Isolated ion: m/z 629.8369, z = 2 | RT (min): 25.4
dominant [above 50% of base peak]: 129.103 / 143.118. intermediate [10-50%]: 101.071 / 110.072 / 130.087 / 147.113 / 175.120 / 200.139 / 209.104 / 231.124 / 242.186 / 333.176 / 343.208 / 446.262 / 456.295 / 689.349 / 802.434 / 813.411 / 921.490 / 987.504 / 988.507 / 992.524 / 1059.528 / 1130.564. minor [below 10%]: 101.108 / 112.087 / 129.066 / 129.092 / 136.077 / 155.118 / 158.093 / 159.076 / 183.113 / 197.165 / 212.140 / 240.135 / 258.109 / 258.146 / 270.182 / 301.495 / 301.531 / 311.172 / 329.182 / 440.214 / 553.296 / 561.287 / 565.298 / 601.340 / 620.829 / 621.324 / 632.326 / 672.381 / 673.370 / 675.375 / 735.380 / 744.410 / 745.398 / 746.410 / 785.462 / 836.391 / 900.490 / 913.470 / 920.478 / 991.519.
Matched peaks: 147.113 -> y1, 333.176 -> y3, 446.262 -> y4, 561.287 -> y5, 632.326 -> y6, 689.349 -> y7, 802.434 -> y8, 1059.528 -> y10, 1130.564 -> y11, 200.139 -> b2, 329.182 -> b3, 813.411 -> b8, 129.103 -> y1-H2O, 130.087 -> y1-NH3, 258.146 -> y2-H2O, 913.470 -> y9-NH3, 183.113 -> b2-NH3, 311.172 -> b3-H2O, 440.214 -> b4-NH3, 553.296 -> b5-NH3, 101.108 -> a1, 620.829 -> parent-H2O++, 621.324 -> parent-NH3++, 101.071 -> immonium Q
ID: KAEQLGADLGEK [99%]
Formula: C53H91N15O20
Backbone bonds with an ion: 10 of 11
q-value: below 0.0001
Precursor neutral mass: 1257.659 Da
Residues whose order the peaks leave open: G10-E11

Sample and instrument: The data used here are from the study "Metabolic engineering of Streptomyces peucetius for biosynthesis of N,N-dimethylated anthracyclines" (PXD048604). Species: Streptomyces peucetius subsp. caesius. Digestion: trypsin. Setup: Q Exactive HF, HCD.